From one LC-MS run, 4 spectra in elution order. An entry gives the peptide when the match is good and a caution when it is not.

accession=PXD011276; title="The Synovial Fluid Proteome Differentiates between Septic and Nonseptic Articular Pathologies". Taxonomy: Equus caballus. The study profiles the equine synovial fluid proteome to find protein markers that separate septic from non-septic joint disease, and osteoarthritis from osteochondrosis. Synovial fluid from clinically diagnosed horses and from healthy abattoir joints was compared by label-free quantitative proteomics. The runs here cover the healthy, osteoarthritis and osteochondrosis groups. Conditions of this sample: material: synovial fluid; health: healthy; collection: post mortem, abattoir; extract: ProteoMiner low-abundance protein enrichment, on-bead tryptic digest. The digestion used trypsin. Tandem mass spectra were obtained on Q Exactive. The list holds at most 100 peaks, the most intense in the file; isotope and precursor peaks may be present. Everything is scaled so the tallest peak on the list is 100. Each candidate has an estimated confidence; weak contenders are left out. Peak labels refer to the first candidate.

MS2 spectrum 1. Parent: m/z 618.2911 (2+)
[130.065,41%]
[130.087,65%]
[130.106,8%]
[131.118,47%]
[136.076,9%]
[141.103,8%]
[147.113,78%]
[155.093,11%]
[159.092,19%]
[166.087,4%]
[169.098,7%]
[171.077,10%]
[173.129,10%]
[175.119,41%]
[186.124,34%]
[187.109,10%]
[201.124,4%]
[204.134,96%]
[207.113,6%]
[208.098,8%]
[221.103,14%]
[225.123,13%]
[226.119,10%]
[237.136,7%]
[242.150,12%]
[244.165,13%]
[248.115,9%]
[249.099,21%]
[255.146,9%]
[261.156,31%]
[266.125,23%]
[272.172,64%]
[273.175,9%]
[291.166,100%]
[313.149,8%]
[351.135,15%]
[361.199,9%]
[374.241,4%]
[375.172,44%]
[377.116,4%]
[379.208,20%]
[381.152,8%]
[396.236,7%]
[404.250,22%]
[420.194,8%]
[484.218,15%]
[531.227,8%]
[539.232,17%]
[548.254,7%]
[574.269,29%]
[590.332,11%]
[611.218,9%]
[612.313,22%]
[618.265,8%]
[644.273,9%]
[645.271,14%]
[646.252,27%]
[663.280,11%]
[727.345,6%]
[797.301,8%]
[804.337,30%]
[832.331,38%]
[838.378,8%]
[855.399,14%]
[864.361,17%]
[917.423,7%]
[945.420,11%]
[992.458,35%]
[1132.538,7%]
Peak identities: 147.113 y1 | 204.134 y2 | 291.166 y3 | 404.250 y4 | 590.332 y5 | 242.150 b2 | 379.208 b3 | 646.252 b5 | 832.331 b6 | 945.420 b7 | 130.087 y1-NH3 | 186.124 y2-H2O | 187.109 y2-NH3 | 225.123 b2-NH3 | 361.199 b3-H2O | 804.337 a6 | 917.423 a7 | 159.092 Imm-W
Peptide candidates:
1) IQHQDWLSGK and an aluminium ion in place of three protons (+23.958 Da), position not fixed by the fragments (probable, 90%)

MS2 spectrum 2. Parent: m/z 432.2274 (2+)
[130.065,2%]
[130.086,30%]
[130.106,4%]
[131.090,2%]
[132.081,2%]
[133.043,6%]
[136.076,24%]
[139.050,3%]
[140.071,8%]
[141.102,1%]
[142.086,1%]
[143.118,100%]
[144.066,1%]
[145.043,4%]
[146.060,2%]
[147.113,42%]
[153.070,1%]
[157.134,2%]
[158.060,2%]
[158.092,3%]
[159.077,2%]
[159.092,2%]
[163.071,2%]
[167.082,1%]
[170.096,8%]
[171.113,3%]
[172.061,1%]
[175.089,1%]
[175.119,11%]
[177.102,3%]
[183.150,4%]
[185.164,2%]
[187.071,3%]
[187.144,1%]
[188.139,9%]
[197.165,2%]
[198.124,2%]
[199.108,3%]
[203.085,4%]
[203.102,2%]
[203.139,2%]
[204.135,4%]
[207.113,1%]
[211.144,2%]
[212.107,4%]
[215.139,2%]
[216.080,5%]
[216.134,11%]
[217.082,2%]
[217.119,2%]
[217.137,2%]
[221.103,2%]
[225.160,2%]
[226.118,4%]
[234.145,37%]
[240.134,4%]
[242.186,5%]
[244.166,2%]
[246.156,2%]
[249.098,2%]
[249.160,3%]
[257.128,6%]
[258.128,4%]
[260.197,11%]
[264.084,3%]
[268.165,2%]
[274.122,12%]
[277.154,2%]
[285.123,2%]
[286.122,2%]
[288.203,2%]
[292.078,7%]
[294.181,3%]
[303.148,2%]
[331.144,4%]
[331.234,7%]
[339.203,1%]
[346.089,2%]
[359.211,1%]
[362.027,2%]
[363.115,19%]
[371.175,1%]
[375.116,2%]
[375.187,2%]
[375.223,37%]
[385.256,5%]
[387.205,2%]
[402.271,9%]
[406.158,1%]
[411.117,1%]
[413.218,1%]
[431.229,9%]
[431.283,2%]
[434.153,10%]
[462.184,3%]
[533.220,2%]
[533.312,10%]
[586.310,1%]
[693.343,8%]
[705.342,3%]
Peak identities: 147.113 y1 | 260.197 y2 | 331.234 y3 | 402.271 y4 | 533.312 y5 | 693.343 y6 | 171.113 b1 | 331.144 b2 | 462.184 b3 | 533.220 b4 | 130.086 y1-NH3 | 242.186 y2-H2O | 143.118 a1 | 303.148 a2 | 274.122 int. MAA | 363.115 int. C(cam)MA | 387.205 int. MAAL | 434.153 int. C(cam)MAA | 133.043 Imm-C(cam) | 131.090 y1-NH3 M+1
Peptide candidates:
1) (cam)-LC(cam)MAALK (probable, 90%)

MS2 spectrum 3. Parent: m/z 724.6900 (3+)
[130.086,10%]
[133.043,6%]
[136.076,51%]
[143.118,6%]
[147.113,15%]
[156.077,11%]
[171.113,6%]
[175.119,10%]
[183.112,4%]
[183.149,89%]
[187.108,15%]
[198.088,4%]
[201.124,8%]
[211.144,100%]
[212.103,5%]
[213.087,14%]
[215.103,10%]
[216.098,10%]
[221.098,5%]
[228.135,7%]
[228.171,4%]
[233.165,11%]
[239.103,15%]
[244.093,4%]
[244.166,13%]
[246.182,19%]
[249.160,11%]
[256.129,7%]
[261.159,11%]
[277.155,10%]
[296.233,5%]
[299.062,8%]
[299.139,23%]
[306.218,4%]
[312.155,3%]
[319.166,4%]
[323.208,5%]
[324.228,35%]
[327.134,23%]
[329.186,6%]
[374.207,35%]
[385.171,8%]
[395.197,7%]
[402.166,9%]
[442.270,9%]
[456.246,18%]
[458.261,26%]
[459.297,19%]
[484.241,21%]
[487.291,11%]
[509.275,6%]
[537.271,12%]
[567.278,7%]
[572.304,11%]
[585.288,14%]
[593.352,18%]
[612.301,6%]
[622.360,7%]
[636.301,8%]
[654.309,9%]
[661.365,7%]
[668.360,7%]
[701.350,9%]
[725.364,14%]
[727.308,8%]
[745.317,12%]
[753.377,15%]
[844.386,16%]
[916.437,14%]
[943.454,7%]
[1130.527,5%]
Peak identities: 147.113 y1 | 246.182 y2 | 458.261 y4 | 572.304 y5 | 701.350 y6 | 916.437 y8 | 1130.527 y10 | 256.129 b2 | 385.171 b3 | 484.241 b4 | 585.288 b5 | 745.317 b6 | 844.386 b7 | 943.454 b8 | 130.086 y1-NH3 | 228.171 y2-H2O | 567.278 b5-H2O | 727.308 b6-H2O | 228.135 a2 | 456.246 a4 | 312.155 int. PDV | 133.043 Imm-C(cam)
Peptide candidates:
1) (cam)-TPEVTC(cam)VVVDVSQENPDVK (favoured, 70%)

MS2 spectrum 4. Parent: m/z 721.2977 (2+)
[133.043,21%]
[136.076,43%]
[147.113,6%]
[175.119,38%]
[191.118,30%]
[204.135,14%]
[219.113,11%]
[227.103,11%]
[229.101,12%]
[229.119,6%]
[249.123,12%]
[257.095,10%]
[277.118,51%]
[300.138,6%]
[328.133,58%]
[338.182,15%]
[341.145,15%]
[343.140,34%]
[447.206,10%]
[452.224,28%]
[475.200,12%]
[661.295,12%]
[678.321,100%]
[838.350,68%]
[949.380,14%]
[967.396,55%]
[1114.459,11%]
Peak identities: 175.119 y1 | 338.182 y2 | 452.224 y3 | 678.321 y5 | 838.350 y6 | 967.396 y7 | 1114.459 y8 | 257.095 b2 | 328.133 b3 | 475.200 b4 | 661.295 y5-NH3 | 949.380 y7-H2O | 229.101 a2 | 300.138 a3 | 447.206 a4 | 191.118 int. AF-CO | 219.113 int. AF | 227.103 int. PE | 249.123 int. FE-CO | 277.118 int. FE | 341.145 int. PEN | 133.043 Imm-C(cam) | 136.076 Imm-Y
Peptide candidates:
1) C(pyrocam)LAFEC(cam)PENYR (favoured, 75%)